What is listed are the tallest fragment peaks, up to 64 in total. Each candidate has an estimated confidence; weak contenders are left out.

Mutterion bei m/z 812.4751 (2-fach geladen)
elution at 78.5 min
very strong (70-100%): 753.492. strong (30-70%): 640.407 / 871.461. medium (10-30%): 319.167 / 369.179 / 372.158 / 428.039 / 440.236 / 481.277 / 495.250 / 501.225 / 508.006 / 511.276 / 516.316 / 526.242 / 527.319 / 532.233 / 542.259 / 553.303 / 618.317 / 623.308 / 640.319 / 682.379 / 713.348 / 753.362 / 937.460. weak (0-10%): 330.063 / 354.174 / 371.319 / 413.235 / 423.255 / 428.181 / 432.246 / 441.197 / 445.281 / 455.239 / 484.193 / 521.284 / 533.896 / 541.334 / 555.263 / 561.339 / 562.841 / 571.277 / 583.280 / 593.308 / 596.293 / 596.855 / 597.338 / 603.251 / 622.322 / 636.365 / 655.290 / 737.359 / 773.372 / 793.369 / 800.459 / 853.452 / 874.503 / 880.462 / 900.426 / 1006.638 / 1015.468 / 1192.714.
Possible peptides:
  LLEGKVLPGVDALSNV (confidence 99%)
Molecular formula: C73H126N18O23; Calculated mass: 1622.9243 Da; Mass error: +7.0 ppm; Share of listed intensity explained: 40%; Bond coverage: 8 of 15; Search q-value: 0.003; From protein: Phosphoglycerate kinase (Cadr_000003108, A0A5N4C286)
What each peak is: y3+ (319.17), y4+ (432.25), y6+ (618.32), y9+ (871.46), b4+ (413.24), b5+ (541.33), b6+ (640.41), b7+ (753.49), b10+ (1006.64), b11++ (561.34), b12+ (1192.71), b12++ (596.86), y9-H2O+ (853.45), y12-H2O++ (597.34), b9-H2O++ (445.28), internal PGVD (369.18), internal PGVDAL (553.30)

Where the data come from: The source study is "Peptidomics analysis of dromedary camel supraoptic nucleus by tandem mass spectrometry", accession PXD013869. Sample species: Camelus dromedarius. Sample details: run type: fraction series; material: supraoptic nucleus; setting: winter; extract: aqueous 2,5-dihydroxybenzoic acid extract, C18 HPLC fraction. Keep in mind that nobody digested this sample with a protease before measuring it. The spectra were recorded on impact HD.